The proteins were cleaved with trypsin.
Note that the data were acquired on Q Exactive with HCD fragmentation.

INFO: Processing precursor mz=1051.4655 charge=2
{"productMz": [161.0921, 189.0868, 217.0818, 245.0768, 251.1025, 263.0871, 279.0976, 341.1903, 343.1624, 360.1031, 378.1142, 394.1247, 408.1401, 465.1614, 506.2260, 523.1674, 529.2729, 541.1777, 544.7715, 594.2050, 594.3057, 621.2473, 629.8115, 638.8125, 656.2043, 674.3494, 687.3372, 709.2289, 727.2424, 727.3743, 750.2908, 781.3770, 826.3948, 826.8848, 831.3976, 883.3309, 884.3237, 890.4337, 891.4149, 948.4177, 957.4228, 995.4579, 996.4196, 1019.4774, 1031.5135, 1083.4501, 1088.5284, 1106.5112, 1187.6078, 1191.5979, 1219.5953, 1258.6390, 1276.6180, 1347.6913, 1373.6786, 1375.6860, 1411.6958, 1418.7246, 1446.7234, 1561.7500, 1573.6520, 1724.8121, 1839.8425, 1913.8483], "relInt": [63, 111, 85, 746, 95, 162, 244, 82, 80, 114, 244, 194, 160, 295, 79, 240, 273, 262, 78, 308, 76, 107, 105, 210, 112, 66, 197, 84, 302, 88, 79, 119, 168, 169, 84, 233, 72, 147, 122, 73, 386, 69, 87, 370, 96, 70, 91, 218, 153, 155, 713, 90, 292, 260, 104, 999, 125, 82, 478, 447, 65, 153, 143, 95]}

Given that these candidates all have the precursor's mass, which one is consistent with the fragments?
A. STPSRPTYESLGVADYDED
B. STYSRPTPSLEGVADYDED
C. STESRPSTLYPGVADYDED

Option A. Matched b and y ions stand at 26 for A, 19 for B and 18 for C.

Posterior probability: 0.99
Interpreted peaks: 161.0921 (a2), 189.0868 (b2), 217.0818 (int ES), 245.0768 (y2-H2O), 251.1025 (int DY-CO), 263.0871 (y2), 279.0976 (int DY), 341.1903 (int PSR), 343.1624 (int GVAD), 360.1031 (y3-H2O), 378.1142 (y3), 394.1247 (int DYD), 408.1401 (int YDE), 465.1614 (int ADYD), 523.1674 (y4-H2O), 529.2729 (b5), 541.1777 (y4), 629.8115 (b12-H2O++), 638.8125 (b12++), 656.2043 (y5), 709.2289 (y6-H2O), 727.2424 (y6), 727.3743 (b7), 781.3770 (b15++), 883.3309 (y8), 890.4337 (b8), 948.4177 (y17-H2O++), 957.4228 (y17++), 996.4196 (y9), 1019.4774 (b9), 1083.4501 (y10), 1106.5112 (b10), 1191.5979 (a11), 1219.5953 (b11), 1276.6180 (b12), 1347.6913 (a13), 1375.6860 (b13), 1418.7246 (a14), 1446.7234 (b14), 1561.7500 (b15), 1573.6520 (y14), 1724.8121 (b16), 1839.8425 (b17), 1913.8483 (y17)